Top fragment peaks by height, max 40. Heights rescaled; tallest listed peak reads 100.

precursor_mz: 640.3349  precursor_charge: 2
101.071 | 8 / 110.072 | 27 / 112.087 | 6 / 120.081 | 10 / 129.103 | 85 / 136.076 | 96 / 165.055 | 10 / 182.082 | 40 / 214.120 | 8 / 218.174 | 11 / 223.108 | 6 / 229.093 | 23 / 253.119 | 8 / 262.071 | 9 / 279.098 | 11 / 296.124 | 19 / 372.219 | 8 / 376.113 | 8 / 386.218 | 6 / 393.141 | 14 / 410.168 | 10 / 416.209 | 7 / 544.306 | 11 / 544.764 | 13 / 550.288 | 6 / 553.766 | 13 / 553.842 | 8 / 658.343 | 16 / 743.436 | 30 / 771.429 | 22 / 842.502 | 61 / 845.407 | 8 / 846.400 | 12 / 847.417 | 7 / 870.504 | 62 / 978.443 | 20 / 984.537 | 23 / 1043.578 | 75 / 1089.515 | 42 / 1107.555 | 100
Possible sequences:
- RQMKNIVNNY, 99%
Modifications: none; Molecular formula: C54H90N18O16S; Calculated mass: 1278.6503 Da; Intensity explained: 48%; Bond coverage: 7 of 9; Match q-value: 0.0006; Protein match: Epsin-2 (EPN2, O95208); Residues: 8-17; Protein's organism: Homo sapiens
Assigned peaks:
182.082,y1 +Y
296.124,y2 +N
410.168,y3 +N
416.209,b3 +RQM
544.306,b4 +K
658.343,b5 +N
771.429,b6 +I
386.218,b6++
870.504,b7 +V
984.537,b8 +N
279.098,y2-NH3
393.141,y3-NH3
847.417,y7-NH3
553.766,y9-NH3++
743.436,a6
842.502,a7
101.071,imm Q
112.087,imm R-NH3
136.076,imm Y

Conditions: Sample source (organism): Homo sapiens. Conditions of this sample: extract: MHC class I immunoprecipitated peptides. These are peptides measured without any protease digest. Recorded on orbitrap.